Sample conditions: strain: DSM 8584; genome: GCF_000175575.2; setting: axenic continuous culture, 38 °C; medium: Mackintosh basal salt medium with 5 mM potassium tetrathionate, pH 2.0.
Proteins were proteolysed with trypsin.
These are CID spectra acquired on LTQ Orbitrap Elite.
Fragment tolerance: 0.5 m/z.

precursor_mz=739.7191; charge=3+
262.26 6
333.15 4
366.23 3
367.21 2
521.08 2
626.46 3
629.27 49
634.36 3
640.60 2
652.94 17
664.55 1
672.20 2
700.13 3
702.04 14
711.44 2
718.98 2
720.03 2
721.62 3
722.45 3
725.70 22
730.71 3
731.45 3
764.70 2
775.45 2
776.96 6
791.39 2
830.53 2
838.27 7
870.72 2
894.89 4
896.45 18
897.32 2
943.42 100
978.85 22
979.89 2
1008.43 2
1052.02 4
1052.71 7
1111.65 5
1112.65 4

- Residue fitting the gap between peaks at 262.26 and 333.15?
  Here the gap is 70.89, a match for alanine (A) with its residue mass of 71.04.

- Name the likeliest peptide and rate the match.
  [Carbamyl]-AFAPIFEAASEKHPDVVFAK
Estimated probability: 85%
Alternatives: -

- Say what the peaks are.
  b_2 262.26; b_3 333.15; y_11(2+) or y_17(3+) 629.27; y_18(3+) 652.94; y_13(2+) 700.13; y_19(3+) 702.04; y_14(2+) 764.70; y_7 775.45; a_7 791.39; y_15(2+) 838.27; y_17(2+) or b_9-H2O 943.42; y_18(2+) 978.85; y_19(2+) 1052.02

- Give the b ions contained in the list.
  b2 and b3.

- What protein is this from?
  Thioredoxin (BAE27_10445, A0A1E7YL84), residues 35 to 54.

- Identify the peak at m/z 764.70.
  At m/z 764.70: y_14(2+), corresponding to the last 14 residues (EAASEKHPDVVFAK), charge 2+.